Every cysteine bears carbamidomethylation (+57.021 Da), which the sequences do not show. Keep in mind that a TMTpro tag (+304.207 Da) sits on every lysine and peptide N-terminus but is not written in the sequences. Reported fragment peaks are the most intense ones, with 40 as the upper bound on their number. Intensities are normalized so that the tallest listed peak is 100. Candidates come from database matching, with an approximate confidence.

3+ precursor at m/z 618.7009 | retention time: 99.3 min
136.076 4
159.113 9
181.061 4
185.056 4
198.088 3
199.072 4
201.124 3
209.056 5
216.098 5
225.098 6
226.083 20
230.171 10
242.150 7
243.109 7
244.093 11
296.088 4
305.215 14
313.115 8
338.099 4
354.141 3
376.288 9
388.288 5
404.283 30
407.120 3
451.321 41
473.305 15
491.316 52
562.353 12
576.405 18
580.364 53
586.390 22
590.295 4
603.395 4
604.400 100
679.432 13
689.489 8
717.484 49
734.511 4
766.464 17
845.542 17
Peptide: VSLLQNESVEK
Est. probability: 0.99
Modifications: only the fixed ones | Formula: C69[13C]14H142N16[15N]4O26 | Theoretical neutral mass: 1853.0755 Da | Taxon: Rattus norvegicus | Order taken from the database: N6-E7
Labelled peaks: 201.124 (int SL), 216.098 (int NE-CO), 226.083 (int NE-H2O), 242.150 (int LQ), 243.109 (int QN), 244.093 (int NE), 305.215 (cleaved tag), 376.288 (a1), 404.283 (b1), 451.321 (y1), 473.305 (b2-H2O), 491.316 (b2), 562.353 (y2-H2O), 576.405 (a3), 580.364 (y2), 586.390 (b3-H2O), 604.400 (b3), 679.432 (y3), 689.489 (a4), 717.484 (b4), 766.464 (y4), 845.542 (b5)

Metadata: The sample material stems from Rattus norvegicus. The sample: material: whole brain. The proteins underwent trypsin digestion. For these measurements the instrument was Orbitrap Fusion and fragmentation was done by HCD.